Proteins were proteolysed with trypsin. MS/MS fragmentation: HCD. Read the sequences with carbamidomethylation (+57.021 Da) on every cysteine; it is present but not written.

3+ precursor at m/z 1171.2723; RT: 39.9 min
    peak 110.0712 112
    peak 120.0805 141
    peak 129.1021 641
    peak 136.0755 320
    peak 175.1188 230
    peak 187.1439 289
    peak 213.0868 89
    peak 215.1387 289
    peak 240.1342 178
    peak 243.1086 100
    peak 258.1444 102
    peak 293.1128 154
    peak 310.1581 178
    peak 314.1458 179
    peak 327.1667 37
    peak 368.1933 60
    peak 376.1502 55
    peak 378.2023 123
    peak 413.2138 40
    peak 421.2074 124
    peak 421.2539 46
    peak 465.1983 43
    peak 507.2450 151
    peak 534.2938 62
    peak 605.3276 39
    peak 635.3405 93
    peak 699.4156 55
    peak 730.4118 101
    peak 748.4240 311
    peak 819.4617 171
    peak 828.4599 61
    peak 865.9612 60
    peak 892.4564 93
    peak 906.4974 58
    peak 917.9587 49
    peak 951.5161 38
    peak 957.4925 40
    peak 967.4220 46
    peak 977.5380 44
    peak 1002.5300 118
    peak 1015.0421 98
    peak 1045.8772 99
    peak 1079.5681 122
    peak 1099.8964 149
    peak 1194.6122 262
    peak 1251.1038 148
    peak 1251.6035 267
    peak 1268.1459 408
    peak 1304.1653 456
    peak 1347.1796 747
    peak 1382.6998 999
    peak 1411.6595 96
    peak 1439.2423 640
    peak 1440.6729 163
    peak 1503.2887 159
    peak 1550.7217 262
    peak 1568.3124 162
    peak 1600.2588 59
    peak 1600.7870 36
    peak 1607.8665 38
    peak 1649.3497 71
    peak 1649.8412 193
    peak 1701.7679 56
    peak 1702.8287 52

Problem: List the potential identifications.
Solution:
1) TIYEKLASAFTEEQAVLYNQRVEEISPNIR 99%

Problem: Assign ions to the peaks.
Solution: 1382.6998: y24++ | 1347.1796: y23++ | 1439.2423: y25++ | 1268.1459: y21++ | 136.0755: imm(Y) | 748.4240: b6 | 187.1439: a2 | 215.1387: b2 | 1194.6122: y20++ | 175.1188: y1 | 1649.8412: y28++ isotope | 240.1342: EK-H2O internal | 819.4617: b7 | 1503.2887: y26++ | 293.1128: YE internal | 507.2450: b4 | 1099.8964: y28+++ | 120.0805: imm(F) | 421.2074: YEK internal | 378.2023: b3 | 1079.5681: y18++ | 258.1444: EK internal | 730.4118: b6-H2O | 243.1086: NQ internal | 1015.0421: y17++ | 635.3405: b5 | 1649.3497: y28++ | 534.2938: IYEK internal | 828.4599: y7 | 865.9612: y14++ | 906.4974: b8 | 699.4156: y6 | 977.5380: b9 | 957.4925: y8